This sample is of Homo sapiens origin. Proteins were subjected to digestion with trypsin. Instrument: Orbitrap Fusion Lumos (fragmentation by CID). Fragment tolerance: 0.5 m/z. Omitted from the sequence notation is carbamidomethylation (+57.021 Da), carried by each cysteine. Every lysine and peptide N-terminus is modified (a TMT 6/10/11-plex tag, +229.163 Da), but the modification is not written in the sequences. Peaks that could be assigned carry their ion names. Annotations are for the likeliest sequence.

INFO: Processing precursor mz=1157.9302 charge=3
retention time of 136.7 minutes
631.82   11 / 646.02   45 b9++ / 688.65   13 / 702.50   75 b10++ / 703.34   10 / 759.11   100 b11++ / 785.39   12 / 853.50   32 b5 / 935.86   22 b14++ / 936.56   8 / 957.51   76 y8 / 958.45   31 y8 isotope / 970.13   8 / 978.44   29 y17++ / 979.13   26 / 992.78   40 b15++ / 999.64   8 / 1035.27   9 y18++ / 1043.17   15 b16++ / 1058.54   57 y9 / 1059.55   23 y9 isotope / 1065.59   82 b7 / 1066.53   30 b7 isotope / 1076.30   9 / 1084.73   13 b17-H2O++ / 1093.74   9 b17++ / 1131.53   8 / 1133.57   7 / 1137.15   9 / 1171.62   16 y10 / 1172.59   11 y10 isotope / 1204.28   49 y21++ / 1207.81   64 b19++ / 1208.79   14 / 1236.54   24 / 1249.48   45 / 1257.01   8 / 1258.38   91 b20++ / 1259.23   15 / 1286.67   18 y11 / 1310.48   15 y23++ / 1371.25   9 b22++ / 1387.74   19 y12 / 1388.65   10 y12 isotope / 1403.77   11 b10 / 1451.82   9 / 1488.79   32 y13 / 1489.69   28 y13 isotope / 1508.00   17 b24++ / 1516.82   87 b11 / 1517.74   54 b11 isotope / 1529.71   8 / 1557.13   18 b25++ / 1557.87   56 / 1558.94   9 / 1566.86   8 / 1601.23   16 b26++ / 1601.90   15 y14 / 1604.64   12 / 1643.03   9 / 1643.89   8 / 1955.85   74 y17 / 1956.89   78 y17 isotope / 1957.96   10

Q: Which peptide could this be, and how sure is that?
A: MQHLNPDPQLIPEQITTDITPECLVSPR, firm

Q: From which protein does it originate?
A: Fermitin family homolog 2 (FERMT2, Q96AC1), residues 498 to 525.